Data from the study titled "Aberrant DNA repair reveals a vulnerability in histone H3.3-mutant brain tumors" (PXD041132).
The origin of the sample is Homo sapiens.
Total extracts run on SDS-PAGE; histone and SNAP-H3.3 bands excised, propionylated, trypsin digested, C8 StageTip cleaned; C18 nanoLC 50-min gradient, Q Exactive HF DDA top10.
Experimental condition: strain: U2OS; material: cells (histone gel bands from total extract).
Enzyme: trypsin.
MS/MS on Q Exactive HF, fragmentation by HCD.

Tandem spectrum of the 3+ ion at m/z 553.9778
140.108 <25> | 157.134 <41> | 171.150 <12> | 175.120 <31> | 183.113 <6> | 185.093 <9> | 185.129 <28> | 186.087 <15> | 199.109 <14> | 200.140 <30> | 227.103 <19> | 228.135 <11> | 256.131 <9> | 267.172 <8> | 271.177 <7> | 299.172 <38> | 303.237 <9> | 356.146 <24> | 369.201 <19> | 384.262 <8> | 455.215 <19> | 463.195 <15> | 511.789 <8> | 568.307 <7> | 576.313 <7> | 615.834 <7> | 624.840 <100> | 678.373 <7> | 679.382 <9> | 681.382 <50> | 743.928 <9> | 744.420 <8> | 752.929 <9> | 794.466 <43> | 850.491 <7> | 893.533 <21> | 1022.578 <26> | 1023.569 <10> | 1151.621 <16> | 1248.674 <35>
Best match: LANLPEEVIQK(prop)GHR (good)
Modified residues: propionylation on K11
Elemental formula: C73H122N22O22
Theoretical neutral mass: 1658.9104 Da
Mass error: +0.7 ppm
Share of listed intensity explained: 78%
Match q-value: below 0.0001
From protein: DNA mismatch repair protein Msh6 (MSH6, P52701)
Peak labels: 624.84 -> y(10)^2+ | 681.38 -> y(5) | 794.47 -> y(6) | 157.13 -> a(2) | 299.17 -> b(3) | 1248.67 -> y(10) | 175.12 -> y(1) | 200.14 -> internal NL-CO | 185.13 -> b(2) | 1022.58 -> y(8) | 356.15 -> internal PEE | 893.53 -> y(7) | 369.20 -> y(3) | 455.22 -> internal PEEV | 227.10 -> internal PE | 1151.62 -> y(9) | 186.09 -> internal AN | 199.11 -> internal PE-CO | 228.14 -> internal NL | 511.79 -> y(8)^2+ | 271.18 -> a(3) | 615.83 -> y(10)-H2O^2+ | 576.31 -> y(9)^2+